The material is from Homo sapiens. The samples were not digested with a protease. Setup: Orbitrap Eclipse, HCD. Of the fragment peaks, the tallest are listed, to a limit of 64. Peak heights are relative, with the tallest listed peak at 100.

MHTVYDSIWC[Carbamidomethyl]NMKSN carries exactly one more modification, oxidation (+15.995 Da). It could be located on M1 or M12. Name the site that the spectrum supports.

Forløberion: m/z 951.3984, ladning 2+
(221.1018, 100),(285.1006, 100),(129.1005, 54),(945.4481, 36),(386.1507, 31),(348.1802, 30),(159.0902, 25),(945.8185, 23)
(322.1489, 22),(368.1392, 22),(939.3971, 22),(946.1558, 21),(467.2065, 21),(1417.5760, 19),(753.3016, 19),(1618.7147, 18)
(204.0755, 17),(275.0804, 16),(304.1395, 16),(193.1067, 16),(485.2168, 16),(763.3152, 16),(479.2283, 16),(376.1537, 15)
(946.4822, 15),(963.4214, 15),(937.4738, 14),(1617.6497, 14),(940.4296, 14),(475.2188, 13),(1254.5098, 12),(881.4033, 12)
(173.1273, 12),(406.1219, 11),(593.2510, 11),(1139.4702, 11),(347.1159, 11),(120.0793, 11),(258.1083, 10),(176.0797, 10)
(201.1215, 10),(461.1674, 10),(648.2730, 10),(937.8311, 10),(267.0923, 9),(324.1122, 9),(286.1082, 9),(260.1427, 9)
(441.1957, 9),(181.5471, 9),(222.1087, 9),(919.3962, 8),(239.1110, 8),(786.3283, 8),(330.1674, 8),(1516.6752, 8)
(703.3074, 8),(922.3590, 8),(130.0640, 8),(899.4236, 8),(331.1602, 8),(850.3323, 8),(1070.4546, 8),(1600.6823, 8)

M1 is the modified position, so the peptide reads M[Oxidation]HTVYDSIWC[Carbamidomethyl]NMKSN. It is M1, and not M12, that fits b2 at 285.1006, b3 at 386.1507 and y7 at 939.3971.

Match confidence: 98%
Matched peaks:
| m/z | ion |
|---|---|
| 159.09 | Imm-W |
| 221.10 | b2-CH4SO |
| 267.09 | b2-H2O |
| 285.10 | b2 |
| 322.15 | b3-CH4SO |
| 331.16 | y3-NH3 |
| 368.14 | b3-H2O |
| 386.15 | b3 |
| 406.12 | internal C[Carbamidomethyl]NM |
| 467.21 | b4-H2O |
| 479.23 | y4 |
| 485.22 | b4 |
| 648.27 | b5 |
| 753.30 | y6 |
| 763.32 | b6 |
| 850.33 | b7 |
| 899.42 | b8-CH4SO |
| 919.40 | precursor-CH4SO²⁺ |
| 922.36 | y7-NH3 |
| 939.40 | y7 |
| 963.42 | b8 |
| 1254.51 | y10 |
| 1417.58 | y11 |
| 1516.68 | y12 |
| 1600.68 | y13-NH3 |
| 1618.71 | b13-CH4SO |